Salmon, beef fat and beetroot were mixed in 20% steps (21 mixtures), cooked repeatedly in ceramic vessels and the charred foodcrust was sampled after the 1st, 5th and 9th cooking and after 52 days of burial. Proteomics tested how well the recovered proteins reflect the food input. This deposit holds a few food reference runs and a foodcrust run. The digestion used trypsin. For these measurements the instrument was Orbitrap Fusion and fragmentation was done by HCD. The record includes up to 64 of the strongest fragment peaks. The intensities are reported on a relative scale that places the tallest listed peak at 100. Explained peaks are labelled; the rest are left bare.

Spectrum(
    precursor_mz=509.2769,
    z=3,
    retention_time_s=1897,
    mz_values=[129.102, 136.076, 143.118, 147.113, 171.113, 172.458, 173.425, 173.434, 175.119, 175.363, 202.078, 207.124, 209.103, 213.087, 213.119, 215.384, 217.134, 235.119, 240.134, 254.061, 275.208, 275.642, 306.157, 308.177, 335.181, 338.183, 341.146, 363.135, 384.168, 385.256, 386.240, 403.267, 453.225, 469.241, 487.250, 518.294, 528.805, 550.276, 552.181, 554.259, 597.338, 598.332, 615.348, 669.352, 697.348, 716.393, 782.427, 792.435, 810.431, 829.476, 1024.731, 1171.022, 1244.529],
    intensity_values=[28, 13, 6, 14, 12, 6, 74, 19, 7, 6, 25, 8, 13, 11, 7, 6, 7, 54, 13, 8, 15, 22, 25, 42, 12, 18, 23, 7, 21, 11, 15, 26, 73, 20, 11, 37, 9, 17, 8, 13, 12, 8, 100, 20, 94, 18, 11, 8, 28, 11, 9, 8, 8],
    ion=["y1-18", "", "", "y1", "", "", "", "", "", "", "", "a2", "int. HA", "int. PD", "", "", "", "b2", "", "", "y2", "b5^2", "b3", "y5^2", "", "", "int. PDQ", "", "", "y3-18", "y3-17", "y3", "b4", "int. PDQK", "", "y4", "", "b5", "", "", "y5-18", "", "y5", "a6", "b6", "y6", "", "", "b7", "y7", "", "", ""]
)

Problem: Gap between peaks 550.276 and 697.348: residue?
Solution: Delta = 147.072; match: phenylalanine (F) (residue mass 147.068).

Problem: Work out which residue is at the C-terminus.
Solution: Lysine (K).

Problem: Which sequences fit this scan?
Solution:
#1 PHAFPFLTPDQKK - 99%

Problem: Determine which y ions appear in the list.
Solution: y1, y2, y3, y4, y5, y6 and y7.

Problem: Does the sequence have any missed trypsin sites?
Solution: Missed cleavage count: 1; located after K12.

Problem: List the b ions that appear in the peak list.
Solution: b2, b3, b4, b5, b6 and b7.

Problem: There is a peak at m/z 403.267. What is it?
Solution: That peak, m/z 403.267, is y3: the last 3 residues (QKK), charge 1+.